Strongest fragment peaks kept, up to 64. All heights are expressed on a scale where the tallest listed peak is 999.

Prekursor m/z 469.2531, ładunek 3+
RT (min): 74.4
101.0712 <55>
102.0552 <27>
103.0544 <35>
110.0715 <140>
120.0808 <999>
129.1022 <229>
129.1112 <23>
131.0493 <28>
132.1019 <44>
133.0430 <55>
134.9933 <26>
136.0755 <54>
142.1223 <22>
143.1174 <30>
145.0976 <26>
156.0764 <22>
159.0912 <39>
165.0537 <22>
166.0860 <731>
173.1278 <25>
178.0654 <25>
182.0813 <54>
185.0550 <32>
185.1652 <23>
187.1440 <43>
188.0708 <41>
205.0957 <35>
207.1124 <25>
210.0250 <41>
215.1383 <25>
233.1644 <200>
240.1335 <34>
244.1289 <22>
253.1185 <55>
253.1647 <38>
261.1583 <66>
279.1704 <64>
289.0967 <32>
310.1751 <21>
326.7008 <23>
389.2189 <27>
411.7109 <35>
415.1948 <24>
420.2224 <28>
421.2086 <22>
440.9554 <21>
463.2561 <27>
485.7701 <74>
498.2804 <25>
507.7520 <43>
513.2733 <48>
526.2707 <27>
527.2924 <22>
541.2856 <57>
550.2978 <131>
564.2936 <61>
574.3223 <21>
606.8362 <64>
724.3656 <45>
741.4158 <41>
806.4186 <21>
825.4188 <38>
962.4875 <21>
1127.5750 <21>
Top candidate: none found

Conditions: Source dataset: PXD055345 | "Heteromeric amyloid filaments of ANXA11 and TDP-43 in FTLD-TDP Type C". The material is from Homo sapiens. Experimental condition: material: prefrontal cortex, sarkosyl-insoluble filament extract; clinical group: FTLD-TDP type C; extract: sarkosyl-insoluble, chymotrypsin digest; fraction: 1. Digestion of the proteins employed chymotrypsin. Acquired on Q Exactive Plus with HCD.